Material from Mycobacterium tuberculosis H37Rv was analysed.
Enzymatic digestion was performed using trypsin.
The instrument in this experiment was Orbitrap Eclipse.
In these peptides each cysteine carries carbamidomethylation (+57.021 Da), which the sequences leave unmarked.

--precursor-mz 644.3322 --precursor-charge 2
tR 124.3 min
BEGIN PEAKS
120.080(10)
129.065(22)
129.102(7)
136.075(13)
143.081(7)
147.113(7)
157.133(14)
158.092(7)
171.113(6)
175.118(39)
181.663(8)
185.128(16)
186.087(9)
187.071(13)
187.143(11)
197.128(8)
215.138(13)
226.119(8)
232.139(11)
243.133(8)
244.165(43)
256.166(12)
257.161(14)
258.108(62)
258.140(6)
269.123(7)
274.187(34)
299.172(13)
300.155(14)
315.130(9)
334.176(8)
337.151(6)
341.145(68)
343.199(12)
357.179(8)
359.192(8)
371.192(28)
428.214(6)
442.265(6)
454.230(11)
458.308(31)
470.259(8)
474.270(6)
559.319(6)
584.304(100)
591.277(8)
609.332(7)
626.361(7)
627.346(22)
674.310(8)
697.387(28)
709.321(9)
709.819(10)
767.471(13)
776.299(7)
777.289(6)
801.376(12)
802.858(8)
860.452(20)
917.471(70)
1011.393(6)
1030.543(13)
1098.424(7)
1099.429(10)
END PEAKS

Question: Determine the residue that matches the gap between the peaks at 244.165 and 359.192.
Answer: Taking the difference yields 115.027, in agreement with aspartate (D), residue mass 115.027.

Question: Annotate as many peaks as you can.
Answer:
ion	m/z
y1 +K	147.113
y2 +P	244.165
y3 +D	359.192
y5 +PQ	584.304
y6 +L	697.387
y7 +Y	860.452
y8 +G	917.471
b2 +AG	129.065
b3 +E	258.108
b4 +I	371.192
b5 +G	428.214
b6 +Y	591.277
y1-H2O	129.102
a4	343.199
int IG	171.113
int GE	187.071
int EI-CO	215.138
int PQ	226.119
int EI	243.133
int GEI	300.155
int IGY	334.176
int PQD	341.145
int GEIG	357.179
int LPQD	454.230
immonium Y	136.075

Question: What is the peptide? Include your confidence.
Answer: AGEIGYLPQDPK
Confidence: 0.99